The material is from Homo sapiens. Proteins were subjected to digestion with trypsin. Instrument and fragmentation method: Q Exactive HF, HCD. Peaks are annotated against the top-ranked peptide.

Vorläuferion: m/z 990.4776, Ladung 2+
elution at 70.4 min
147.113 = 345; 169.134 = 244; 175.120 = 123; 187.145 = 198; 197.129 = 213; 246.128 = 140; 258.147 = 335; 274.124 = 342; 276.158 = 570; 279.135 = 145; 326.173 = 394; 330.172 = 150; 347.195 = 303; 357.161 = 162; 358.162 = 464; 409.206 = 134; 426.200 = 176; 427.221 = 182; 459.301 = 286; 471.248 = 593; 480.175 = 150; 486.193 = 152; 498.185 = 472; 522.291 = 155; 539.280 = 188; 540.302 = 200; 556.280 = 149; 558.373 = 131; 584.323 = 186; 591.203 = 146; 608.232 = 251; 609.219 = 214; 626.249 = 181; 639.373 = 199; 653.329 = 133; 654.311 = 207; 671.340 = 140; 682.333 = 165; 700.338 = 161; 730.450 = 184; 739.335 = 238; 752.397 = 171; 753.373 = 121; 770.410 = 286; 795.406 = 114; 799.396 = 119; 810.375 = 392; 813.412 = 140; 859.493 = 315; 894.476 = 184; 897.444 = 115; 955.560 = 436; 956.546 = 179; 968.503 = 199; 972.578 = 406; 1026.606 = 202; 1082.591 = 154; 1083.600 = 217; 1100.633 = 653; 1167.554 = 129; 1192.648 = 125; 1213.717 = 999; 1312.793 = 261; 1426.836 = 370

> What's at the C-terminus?
Lysine (K)

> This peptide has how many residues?
Length: 17 residues.

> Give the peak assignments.
147.113 -> y1, 276.158 -> y2, 347.195 -> y3, 498.185 -> y4, 626.249 -> y5, 739.335 -> y6, 810.375 -> y7, 274.124 -> b2, 700.338 -> b6, 258.147 -> y2-H2O, 480.175 -> y4-H2O, 609.219 -> y5-NH3, 682.333 -> b6-H2O, 795.406 -> b7-H2O, 894.476 -> b8-H2O, 246.128 -> a2, 326.173 -> int(PVE), 357.161 -> int(C(cam)PV), 358.162 -> int(VEE), 427.221 -> int(PVET), 471.248 -> int(LVEE), 540.302 -> int(PVETL), 639.373 -> int(PVETLV)

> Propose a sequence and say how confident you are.
IC(cam)PVETLVEEAIQC(triox)AEK (0.90)

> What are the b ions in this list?
b2 and b6.

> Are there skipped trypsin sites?
It has none.

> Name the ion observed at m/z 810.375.
The peak at m/z 810.375 is the ion y7, which here means the last 7 residues (AIQCAEK), charge 1+.